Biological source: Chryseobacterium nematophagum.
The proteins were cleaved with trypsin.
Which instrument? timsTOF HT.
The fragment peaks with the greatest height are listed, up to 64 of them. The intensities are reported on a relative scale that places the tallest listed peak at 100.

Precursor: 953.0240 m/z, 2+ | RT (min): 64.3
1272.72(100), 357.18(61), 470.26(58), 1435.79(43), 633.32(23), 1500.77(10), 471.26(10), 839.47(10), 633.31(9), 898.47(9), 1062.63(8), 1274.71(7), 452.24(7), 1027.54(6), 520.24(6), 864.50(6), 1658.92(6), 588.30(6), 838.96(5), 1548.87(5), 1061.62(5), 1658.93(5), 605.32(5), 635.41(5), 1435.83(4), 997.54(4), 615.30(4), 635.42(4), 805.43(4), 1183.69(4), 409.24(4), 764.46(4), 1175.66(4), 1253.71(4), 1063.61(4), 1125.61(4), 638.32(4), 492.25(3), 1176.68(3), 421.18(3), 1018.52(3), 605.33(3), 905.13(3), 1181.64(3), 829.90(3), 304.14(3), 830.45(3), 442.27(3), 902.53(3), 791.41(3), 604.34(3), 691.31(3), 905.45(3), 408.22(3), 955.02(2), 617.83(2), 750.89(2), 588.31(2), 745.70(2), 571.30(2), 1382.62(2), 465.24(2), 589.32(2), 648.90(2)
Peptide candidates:
1. DIQIYPNPVTEILYVK (confidence 99%)
Monoisotopic mass: 1904.0295 Da
Matched intensity: 63%
Bond coverage: 9 of 15
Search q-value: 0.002
Peptide ends: one end was not made by the enzyme
Order not fixed by the main ion series: D1-I2, P8-T10, Y14-K16
Peak assignments: 357.18 b(3); 408.22 int PNPV; 409.24 y(3); 452.24 b(4)-H2O; 470.26 b(4); 605.33 a(5); 633.32 b(5); 635.41 y(5); 638.32 int PNPVTE; 764.46 y(6); 830.45 y(14)-NH3²⁺; 838.96 y(14)²⁺; 1061.62 y(9); 1175.66 y(10); 1272.72 y(11); 1435.79 y(12); 1548.87 y(13); 1658.92 y(14)-H2O